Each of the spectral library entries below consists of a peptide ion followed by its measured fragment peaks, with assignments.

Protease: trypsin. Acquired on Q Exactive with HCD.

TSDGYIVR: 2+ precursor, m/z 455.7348
66.139=86
70.066=322
72.081=511 imm(V)
74.060=999 a1
80.406=97
84.045=174
84.081=166
85.011=243
86.097=806 imm(L/I)
87.056=121
89.324=92
92.017=441
92.047=185
92.052=110
95.188=90
95.339=83
98.060=120
102.055=184
103.783=79
110.071=177
114.999=82
116.071=318
120.081=402
129.103=486
130.086=127
136.075=506 imm(Y)
143.081=254
143.117=105
147.113=218
157.060=105
158.092=83 y1-NH3
161.092=891 a2
171.076=274 b2-H2O
175.119=475 y1
178.053=284
189.087=381 b2
197.128=264
200.138=102
212.041=167
239.375=118
258.145=107
260.041=251
260.196=131
267.118=110
274.187=192 y2
285.192=90
387.271=256 y3
425.206=98
550.332=164 y4
607.357=805 y5
656.589=117
722.384=765 y6
795.371=132
809.415=334 y7
P(correct): 99%

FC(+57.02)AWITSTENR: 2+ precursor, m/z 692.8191
99.044=70
111.044=95
120.080=709 imm(F)
129.102=87
133.043=75 imm(C(cam))
133.086=415
136.075=107
155.070=152
159.090=76 imm(W)
165.101=563
175.119=125 y1
177.112=97
217.096=308
232.074=95 int. C(+57.02)A
269.065=65
272.135=63 y2-NH3
277.090=59
280.111=85 a2
288.134=582
289.160=215 y2
291.079=122
308.104=483 b2
379.142=438 b3
418.152=125 int. C(+57.02)AW
491.296=69
519.248=74 y4
537.223=90 a4
565.222=149 b4
606.279=235 y5
707.329=999 y6
818.572=80
820.412=760 y7
1006.491=617 y8
1077.527=781 y9
1171.532=88
P(correct): 99%

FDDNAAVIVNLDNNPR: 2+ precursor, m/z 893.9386
136.892=58
175.118=77 y1
187.143=106
200.135=67
208.917=60
215.138=150
263.101=71 b2
272.170=173 y2
313.215=88
416.139=167 int. DDNA
500.256=254 y4
546.179=108 b5-NH3
589.997=96
607.270=105
615.283=129 y5
634.245=134 b6
716.289=146 b7-NH3
736.950=101
842.403=496 y7
941.474=677 y8
1002.495=299
1054.562=999 y9
1153.625=579 y10
1224.660=291 y11
1352.739=112
1359.656=177
1807.282=128
P(correct): 99%

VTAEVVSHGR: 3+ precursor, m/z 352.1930
74.060=173 imm(T)
84.045=77 imm(E-H2O)
84.081=93
86.097=363
101.060=54
101.071=79
102.055=207 imm(E)
110.071=88 imm(H)
127.086=44
128.107=361
129.102=132
138.091=69
143.118=471
145.097=588 int. TA-CO
147.113=92
155.081=120 int. TA-H2O
155.118=61
158.092=39 y1-NH3
171.112=127
171.149=114
173.092=781 int. TA
173.128=587 a2
175.118=148 y1
183.076=53 int. AE-H2O
183.112=178 b2-H2O
185.103=56 y3^2
187.107=39 int. VS
201.087=551 int. AE
201.123=328 b2
211.107=38
225.098=65 int. SH
228.618=102 y4^2
232.140=161 y2
256.165=65
258.144=63
276.153=64
278.153=158 y5^2
284.123=56 int. TAE-H2O
300.155=153 int. AEV
302.134=253 int. TAE
327.688=134 y6^2
369.199=195 y3
373.206=44 a4
383.201=237 y7-H2O^2
389.240=41
392.207=71 y7^2
401.202=82 b4
427.726=129 y8^2
438.220=40 y4-H2O
439.204=79 y4-NH3
456.230=987 y4
460.279=44
478.251=47 y9^2
504.278=62
531.312=280
537.288=57 y5-H2O
538.276=39 y5-NH3
555.299=999 y5
605.332=40
654.367=695 y6
654.479=38
765.402=81 y7-H2O
783.409=434 y7
854.440=52 y8
P(correct): 99%